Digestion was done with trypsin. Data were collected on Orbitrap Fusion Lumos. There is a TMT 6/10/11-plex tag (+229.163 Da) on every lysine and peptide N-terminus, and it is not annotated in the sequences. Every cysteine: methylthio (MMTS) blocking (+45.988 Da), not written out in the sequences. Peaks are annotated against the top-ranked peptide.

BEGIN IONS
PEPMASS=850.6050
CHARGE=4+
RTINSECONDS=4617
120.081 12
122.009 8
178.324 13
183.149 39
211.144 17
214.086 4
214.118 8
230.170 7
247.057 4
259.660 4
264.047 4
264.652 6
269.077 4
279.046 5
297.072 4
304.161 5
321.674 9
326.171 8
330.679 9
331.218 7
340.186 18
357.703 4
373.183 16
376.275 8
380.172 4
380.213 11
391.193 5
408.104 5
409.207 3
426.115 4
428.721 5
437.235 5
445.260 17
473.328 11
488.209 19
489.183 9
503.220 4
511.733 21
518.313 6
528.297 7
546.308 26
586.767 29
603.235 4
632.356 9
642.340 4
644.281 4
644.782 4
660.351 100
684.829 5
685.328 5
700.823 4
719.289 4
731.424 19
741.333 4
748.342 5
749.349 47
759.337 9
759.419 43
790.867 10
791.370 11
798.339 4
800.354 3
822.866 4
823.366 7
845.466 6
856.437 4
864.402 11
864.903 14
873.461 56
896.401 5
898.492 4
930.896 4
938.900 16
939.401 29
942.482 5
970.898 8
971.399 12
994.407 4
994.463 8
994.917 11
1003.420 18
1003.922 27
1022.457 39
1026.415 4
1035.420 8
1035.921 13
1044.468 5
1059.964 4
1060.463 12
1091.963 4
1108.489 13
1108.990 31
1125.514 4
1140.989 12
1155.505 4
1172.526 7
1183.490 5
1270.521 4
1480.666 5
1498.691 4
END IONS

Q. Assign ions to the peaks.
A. 304.161: y2 +RE | 798.339: y13++ | 331.218: b1 +T | 445.260: b2 +N | 546.308: b3 +T | 660.351: b4 +N | 759.419: b5 +V | 873.461: b6 +N | 1022.457: b7 +C | 373.183: y3-H3PO4 | 488.209: y4-H3PO4 | 603.235: y5-H3PO4 | 759.337: y6-H3PO4 | 380.172: y6-H3PO4++ | 1172.526: y10-H3PO4 | 586.767: y10-H3PO4++ | 644.281: y11-H3PO4++ | 700.823: y12-H3PO4++ | 749.349: y13-H3PO4++ | 822.866: y14-H3PO4++ | 896.401: y15-H3PO4++ | 970.898: y16-H3PO4++ | 1035.420: y17-H3PO4++ | 1091.963: y18-H3PO4++ | 528.297: b3-H2O | 642.340: b4-H2O | 856.437: b6-NH3 | 518.313: a3 | 632.356: a4 | 731.424: a5 | 845.466: a6 | 994.463: a7 | 183.149: int PI-CO | 211.144: int PI | 214.118: int NV | 247.057: int CP | 264.047: int NC | 269.077: int CF-CO | 279.046: int EC | 297.072: int CF | 326.171: int PLD | 340.186: int PIE | 408.104: int ECF-H2O | 426.115: int ECF | 489.183: int CPIE | 120.081: F immonium | 230.170: tag ion | 644.782: y11-H3PO4++ iso1 | 823.366: y14-H3PO4++ iso1 | 971.399: y16-H3PO4++ iso1 | 1035.921: y17-H3PO4++ iso1

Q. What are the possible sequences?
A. TNTNVNCPIECFM(+15.99)PLDVQADRDDS(+79.97)RE
Probability correct: 0.99